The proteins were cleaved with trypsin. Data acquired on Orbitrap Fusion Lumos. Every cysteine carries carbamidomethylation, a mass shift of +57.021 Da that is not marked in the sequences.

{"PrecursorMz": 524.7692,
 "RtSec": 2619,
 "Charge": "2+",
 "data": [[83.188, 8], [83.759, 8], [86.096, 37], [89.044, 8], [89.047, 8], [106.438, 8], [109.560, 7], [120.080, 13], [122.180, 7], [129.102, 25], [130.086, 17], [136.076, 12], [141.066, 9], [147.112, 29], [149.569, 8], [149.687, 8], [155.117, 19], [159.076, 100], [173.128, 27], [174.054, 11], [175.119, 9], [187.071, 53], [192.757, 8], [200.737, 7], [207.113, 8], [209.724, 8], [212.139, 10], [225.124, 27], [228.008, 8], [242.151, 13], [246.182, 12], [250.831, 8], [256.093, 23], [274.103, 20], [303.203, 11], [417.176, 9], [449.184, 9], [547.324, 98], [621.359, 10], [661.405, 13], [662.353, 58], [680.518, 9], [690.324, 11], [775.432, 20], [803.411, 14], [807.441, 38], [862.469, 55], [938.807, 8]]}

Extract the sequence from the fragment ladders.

At charge 2+, a precursor m/z of 524.7692 gives a neutral mass of 1047.524 Da.

Start at 19.018 (water plus a proton) and follow the y series from the C-terminus:
y1 147.112: +128.094 = K
y2 246.182: +99.070 = V
y3 303.203: +57.021 = G
y5 547.324: +244.121 = maybe F + P, or L/I + M; order not shown
y6 662.353: +115.029 = D
y7 775.432: +113.079 = L/I
y8 862.469: +87.037 = S
MH+ - last y ion: 186.06 = maybe W, or A + D, or E + G; order not shown

Starting from a proton (1.007), the b series reads from the N-terminus:
b ion 187.071: +186.064 = maybe W, or A + D, or E + G; order not shown
b ion 274.103: +87.032 = S

Putting the steps together: [186.064 Da]SLD[244.121 Da]GVK. This is not a full sequence. L stands for leucine or isoleucine, which have the same mass.

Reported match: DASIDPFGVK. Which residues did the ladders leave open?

Gap 186.064 -> DA (186.064)
Gap 244.121 -> PF (244.121)
Total: 1047.524 Da calculated, 1047.524 Da from the precursor.

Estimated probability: 0.99
Fragment matches: 159.076: a2, 547.324: y5, 662.353: y6, 862.469: y8, 187.071: b2, 86.096: immonium L/I, 147.112: y1, 129.102: y1-18, 256.093: b3-18, 775.432: y7, 274.103: b3, 130.086: y1-17, 120.080: immonium F, 246.182: y2, 303.203: y3, 417.176: int(DPFG)